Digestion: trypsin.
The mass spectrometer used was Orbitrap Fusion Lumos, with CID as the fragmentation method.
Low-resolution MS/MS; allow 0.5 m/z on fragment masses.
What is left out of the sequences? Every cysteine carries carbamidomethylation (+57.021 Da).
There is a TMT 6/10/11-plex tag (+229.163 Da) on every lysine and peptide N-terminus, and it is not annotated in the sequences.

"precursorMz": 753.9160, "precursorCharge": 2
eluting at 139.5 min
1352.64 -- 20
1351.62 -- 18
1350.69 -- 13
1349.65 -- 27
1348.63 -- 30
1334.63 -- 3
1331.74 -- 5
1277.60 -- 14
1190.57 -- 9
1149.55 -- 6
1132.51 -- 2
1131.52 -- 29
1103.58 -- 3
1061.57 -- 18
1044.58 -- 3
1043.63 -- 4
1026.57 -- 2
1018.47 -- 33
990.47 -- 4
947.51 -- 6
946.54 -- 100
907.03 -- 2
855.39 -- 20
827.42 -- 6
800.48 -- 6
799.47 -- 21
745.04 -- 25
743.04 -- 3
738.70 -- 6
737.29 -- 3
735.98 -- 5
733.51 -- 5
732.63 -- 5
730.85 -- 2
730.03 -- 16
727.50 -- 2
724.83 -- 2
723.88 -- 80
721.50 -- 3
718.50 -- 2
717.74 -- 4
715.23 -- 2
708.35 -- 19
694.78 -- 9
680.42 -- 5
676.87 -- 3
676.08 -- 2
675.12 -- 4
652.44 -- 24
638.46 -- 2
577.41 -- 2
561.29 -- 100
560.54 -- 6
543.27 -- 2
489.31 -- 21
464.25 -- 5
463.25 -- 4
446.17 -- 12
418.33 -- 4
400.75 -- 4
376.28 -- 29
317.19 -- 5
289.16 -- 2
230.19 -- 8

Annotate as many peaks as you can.
376.28 → y1
489.31 → y2
652.44 → y3
799.47 → y4
946.54 → y5
1061.57 → y6
1190.57 → y7
317.19 → b1
446.17 → b2
561.29 → b3
708.35 → b4
855.39 → b5
1018.47 → b6
1131.52 → b7
1043.63 → y6-H2O
543.27 → b3-H2O
289.16 → a1
418.33 → a2
680.42 → a4
827.42 → a5
990.47 → a6
1103.58 → a7
745.04 → precursor-H2O 2+
800.48 → y4 isotope
947.51 → y5 isotope
1132.51 → b7 isotope

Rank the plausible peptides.
SEDFFYIK - 0.99

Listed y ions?
y1, y2, y3, y4, y5, y6 and y7.

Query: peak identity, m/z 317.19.
At m/z 317.19: b1, corresponding to the first residue (S), charge 1+.